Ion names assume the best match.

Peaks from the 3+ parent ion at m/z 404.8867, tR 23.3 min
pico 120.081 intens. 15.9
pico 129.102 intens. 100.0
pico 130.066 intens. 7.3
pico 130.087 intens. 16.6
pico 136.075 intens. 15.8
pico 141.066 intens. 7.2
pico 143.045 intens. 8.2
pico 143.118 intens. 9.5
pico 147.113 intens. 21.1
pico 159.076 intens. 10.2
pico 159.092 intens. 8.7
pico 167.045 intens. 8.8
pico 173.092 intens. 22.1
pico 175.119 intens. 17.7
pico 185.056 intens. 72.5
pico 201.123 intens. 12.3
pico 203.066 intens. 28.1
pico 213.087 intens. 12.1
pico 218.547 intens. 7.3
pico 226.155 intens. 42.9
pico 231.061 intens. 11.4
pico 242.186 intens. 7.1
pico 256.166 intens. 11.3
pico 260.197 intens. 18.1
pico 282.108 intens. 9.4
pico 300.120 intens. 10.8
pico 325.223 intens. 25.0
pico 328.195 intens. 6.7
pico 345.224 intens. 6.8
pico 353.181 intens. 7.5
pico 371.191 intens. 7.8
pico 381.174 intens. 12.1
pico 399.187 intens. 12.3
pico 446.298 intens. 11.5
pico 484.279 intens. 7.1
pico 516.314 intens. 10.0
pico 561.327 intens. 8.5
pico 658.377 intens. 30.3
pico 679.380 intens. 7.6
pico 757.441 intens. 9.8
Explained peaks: y1 +K 147.11; y2 +L 260.20; y4 +SV 446.30; y5 +D 561.33; y6 +P 658.38; y7 +V 757.44; b2 +DD 231.06; y1-H2O 129.10; y1-NH3 130.09; y2-H2O 242.19; a2 203.07; a3 300.12; internal-PKV 325.22; internal-VPDS 399.19
Peptide candidates:
- DDPKVPDSVLK (firm, 99%)
Mods: none
Calculated mass: 1211.6398 Da
Mass error: -1.2 ppm
Explained intensity: 46%
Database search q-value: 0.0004
From protein: Translocation protein-like protein sec66 (AA0117_g8604, A0A177DR91)
Location: 64-74
Order not shown by the fragments: P3-K4, S8-V9

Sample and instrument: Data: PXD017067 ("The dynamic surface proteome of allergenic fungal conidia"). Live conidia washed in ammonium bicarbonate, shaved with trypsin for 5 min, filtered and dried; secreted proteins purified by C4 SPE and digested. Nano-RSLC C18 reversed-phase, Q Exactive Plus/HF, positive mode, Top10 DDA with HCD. enzyme=trypsin.